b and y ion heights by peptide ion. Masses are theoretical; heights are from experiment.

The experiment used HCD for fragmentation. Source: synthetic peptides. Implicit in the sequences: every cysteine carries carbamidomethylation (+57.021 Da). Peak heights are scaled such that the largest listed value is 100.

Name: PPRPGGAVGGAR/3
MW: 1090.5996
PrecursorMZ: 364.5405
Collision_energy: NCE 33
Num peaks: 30
152.092 1 y3²⁺
175.119 11 y1
176.111 1 b3²⁺
180.603 1 y4²⁺
195.113 4 b2
224.637 1 b4²⁺
230.137 1 y5²⁺
246.156 1 y2
253.148 1 b5²⁺
281.658 1 b6²⁺
303.178 8 y3
317.177 3 b7²⁺
351.214 1 b3
360.199 25 y4
366.711 1 b8²⁺
371.204 5 y9²⁺
395.222 1 b9²⁺
423.733 1 b10²⁺
449.254 5 y10²⁺
459.267 4 y5
497.781 100 y11²⁺
505.288 1 b5
530.305 1 y6
562.310 2 b6
587.326 1 y7
633.347 5 b7
644.347 2 y8
732.415 1 b8
741.400 18 y9
846.458 1 b10

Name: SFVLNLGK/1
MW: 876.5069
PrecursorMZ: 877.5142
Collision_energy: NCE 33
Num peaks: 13
147.113 5 y1
204.134 24 y2
235.108 75 b2
317.218 36 y3
334.176 100 b3
431.261 51 y4
447.260 25 b4
544.345 35 y5
561.303 19 b5
643.414 12 y6
674.387 20 b6
731.409 2 b7
790.482 1 y7

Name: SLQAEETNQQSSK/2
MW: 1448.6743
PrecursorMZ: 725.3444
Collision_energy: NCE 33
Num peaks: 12
147.113 18 y1
201.123 44 b2
234.145 13 y2
321.177 34 y3
329.182 32 b3
449.235 21 y4
691.337 37 y6
792.385 47 y7
921.427 47 y8
1050.470 72 y9
1121.507 100 y10
1249.566 20 y11

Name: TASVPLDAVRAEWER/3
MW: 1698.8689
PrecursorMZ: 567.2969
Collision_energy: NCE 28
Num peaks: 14
173.092 13 b2
175.119 2 y1
260.124 7 b3
359.193 1 b4
490.241 1 y3
508.767 6 y8²⁺
566.281 3 y9²⁺
622.823 2 y10²⁺
671.349 100 y11²⁺
690.321 1 y5
720.883 9 y12²⁺
755.393 1 b8
764.399 69 y13²⁺
799.918 5 y14²⁺

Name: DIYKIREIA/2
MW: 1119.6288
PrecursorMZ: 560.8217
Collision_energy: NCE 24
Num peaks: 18
203.139 6 y2
229.118 34 b2
332.182 2 y3
365.235 7 y6²⁺
392.182 9 b3
395.235 2 b6²⁺
446.766 100 y7²⁺
459.756 18 b7²⁺
488.283 20 y4
503.308 35 y8²⁺
516.298 47 b8²⁺
520.277 3 b4
601.367 48 y5
633.361 8 b5
729.462 32 y6
789.462 2 b6
892.525 39 y7
918.504 3 b7

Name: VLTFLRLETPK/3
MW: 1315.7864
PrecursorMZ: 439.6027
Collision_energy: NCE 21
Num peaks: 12
147.113 1 y1
213.160 11 b2
244.166 2 y2
314.207 1 b3
345.213 1 y3
372.224 1 y6²⁺
428.766 1 y7²⁺
502.300 4 y8²⁺
552.824 100 y9²⁺
587.340 1 y5
609.366 29 y10²⁺
856.525 1 y7

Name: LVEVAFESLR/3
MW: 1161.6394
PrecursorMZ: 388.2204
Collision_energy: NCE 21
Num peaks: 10
175.119 25 y1
213.160 42 b2
288.203 21 y2
342.202 34 b3
375.235 37 y3
441.271 43 b4
504.278 100 y4
512.308 28 b5
651.346 46 y5
722.383 33 y6

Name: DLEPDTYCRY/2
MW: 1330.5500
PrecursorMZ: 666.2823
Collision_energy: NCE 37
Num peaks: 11
182.081 3 y1
229.118 66 b2
338.182 11 y2
358.161 5 b3
487.705 13 y7²⁺
498.213 33 y3
661.276 29 y4
762.324 79 y5
877.351 46 y6
974.404 100 y7
1103.446 7 y8

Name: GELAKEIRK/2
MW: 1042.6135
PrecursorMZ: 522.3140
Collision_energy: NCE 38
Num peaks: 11
147.113 40 y1
187.071 46 b2
300.155 43 b3
337.221 24 y5²⁺
372.740 20 y6²⁺
416.298 22 y3
429.282 23 y7²⁺
545.341 68 y4
673.436 48 y5
744.473 100 y6
857.557 32 y7

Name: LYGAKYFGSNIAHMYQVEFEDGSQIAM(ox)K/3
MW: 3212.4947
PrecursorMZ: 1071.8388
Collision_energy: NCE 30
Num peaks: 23
147.113 20 y1
277.155 44 b2
294.148 50 y2
334.176 100 b3
365.185 85 y3
405.213 14 b4
478.269 18 y4
533.308 16 b5
696.372 57 b6
711.862 53 b13²⁺
750.381 45 y7
777.382 21 b14²⁺
843.440 25 b7
865.408 17 y8
922.943 52 b16²⁺
972.477 60 b17²⁺
1036.999 20 b18²⁺
1101.536 22 b10
1141.519 45 y10
1214.620 17 b11
1259.573 16 y22²⁺
1270.562 47 y11
1497.689 20 y13

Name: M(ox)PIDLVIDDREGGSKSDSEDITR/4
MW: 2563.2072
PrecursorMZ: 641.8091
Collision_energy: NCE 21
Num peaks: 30
175.119 3 y1
245.095 11 b2
358.180 13 b3
389.251 6 y3
461.709 3 y8²⁺
473.206 2 b4
504.278 5 y4
512.913 6 y14³⁺
551.255 100 y15³⁺
577.286 4 b16³⁺
586.291 5 b5
589.598 9 y16³⁺
615.628 11 b17³⁺
627.292 67 y17³⁺
633.320 32 y5
644.639 2 b18³⁺
657.324 2 b11²⁺
660.315 51 y18³⁺
685.359 6 b6
687.653 4 b19³⁺
698.010 8 y19³⁺
720.352 7 y6
725.995 5 b20³⁺
736.352 46 y20³⁺
757.861 2 b14²⁺
774.047 37 y21³⁺
806.398 29 y22³⁺
835.379 5 y7
913.470 20 b8
940.435 6 y17²⁺

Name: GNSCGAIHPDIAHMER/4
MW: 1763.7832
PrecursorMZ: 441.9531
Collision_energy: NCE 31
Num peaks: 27
172.072 27 b2
175.119 22 y1
259.104 27 b3
286.634 25 y4²⁺
304.162 7 y2
322.153 7 y5²⁺
323.492 12 y8³⁺
369.178 25 y9³⁺
378.695 13 y6²⁺
406.873 3 y10³⁺
430.552 6 y11³⁺
435.202 39 y3
436.208 18 y7²⁺
449.559 45 y12³⁺
484.735 100 y8²⁺
502.903 11 y13³⁺
531.914 2 y14³⁺
553.264 34 y9²⁺
572.261 36 y4
609.806 3 y10²⁺
643.298 27 y5
645.325 8 y11²⁺
673.835 36 y12²⁺
756.382 18 y6
871.409 12 y7
968.462 58 y8
1105.521 2 y9